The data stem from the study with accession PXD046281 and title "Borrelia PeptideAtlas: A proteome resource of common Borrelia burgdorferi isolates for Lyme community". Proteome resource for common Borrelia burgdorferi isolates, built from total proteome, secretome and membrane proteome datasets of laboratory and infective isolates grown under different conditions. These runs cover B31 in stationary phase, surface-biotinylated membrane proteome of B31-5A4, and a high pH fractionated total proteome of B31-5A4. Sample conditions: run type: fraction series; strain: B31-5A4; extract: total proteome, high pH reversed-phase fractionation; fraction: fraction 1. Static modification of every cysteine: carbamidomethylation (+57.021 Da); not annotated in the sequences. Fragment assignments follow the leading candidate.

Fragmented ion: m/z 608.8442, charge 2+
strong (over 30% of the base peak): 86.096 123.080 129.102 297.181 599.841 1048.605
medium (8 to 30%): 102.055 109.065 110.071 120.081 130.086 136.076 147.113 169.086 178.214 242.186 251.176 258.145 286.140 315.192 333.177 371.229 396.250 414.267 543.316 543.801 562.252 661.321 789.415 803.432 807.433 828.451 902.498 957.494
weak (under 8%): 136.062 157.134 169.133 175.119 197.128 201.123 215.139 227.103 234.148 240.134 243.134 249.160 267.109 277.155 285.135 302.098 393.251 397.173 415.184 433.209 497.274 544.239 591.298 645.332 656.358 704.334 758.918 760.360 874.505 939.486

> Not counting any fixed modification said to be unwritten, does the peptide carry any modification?
Yes. Reportable: deamidation on N5 and deamidation on N8.

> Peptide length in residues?
11 amino acid residues.

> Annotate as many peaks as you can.
147.113 y1
543.316 b5
828.451 b8
957.494 b9
129.102 y1-H2O
130.086 y1-NH3
242.186 y2-H2O
371.229 y3-H2O
656.358 y6-H2O
939.486 b9-H2O
599.841 precursor-H2O(2+)
286.140 internal N[Deamidated]LG
302.098 internal GN[Deamidated]E
415.184 internal LGN[Deamidated]E
86.096 imm(L/I)
102.055 imm(E)

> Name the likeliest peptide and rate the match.
- KSIVN[Deamidated]LGN[Deamidated]EIK | 0.95

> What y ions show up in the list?
y1.

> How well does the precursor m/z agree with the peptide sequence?
The computed m/z is 608.8428; the error is therefore +2.3 ppm.

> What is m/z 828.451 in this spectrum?
For m/z 828.451, the assignment is b8: the first 8 residues (KSIVNLGN), charge 1+.